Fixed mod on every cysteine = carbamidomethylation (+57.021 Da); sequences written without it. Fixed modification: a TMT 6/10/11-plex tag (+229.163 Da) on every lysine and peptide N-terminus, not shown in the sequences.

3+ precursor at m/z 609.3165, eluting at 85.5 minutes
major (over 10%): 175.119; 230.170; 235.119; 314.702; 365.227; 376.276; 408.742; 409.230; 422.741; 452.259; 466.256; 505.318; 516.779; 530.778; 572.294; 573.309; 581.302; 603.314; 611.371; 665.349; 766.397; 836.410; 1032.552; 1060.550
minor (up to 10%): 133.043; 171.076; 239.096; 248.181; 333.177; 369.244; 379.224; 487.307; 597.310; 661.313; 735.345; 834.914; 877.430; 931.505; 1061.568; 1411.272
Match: RIEESSETCEK (prob. 99%)
Mods: only the fixed ones | Elemental formula: C69[13C]8H130N18[15N]2O28S | Calculated monoisotopic mass: 1824.9293 Da | Cleavages seen: 8 of 10 | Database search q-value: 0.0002 | Observed mass: 1824.928 Da
Peak assignments:
665.349: y3
376.276: y1
505.318: y2
766.397: y4
230.170: cleaved tag
530.778: b7(2+)
572.294: b8-H2O(2+)
466.256: b6(2+)
611.371: b3-NH3
603.314: precursor-H2O(3+)
422.741: b5(2+)
314.702: b3(2+)
1032.552: a7
581.302: b8(2+)
1060.550: b7
379.224: b4(2+)
877.430: y5-H2O
487.307: y2-H2O
661.313: b9(2+)
333.177: y3(2+)
931.505: b6
133.043: immonium C(cam)

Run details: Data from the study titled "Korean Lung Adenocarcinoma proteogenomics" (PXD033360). Species of origin: Homo sapiens. Experimental condition: material: lung tissue; clinical group: never-smoker lung adenocarcinoma without EGFR or ALK alteration; extract: tryptic peptides, high-pH reversed-phase fraction, global proteome; fraction: 16. The protease used was trypsin. Instrument = Q Exactive; fragmentation = HCD.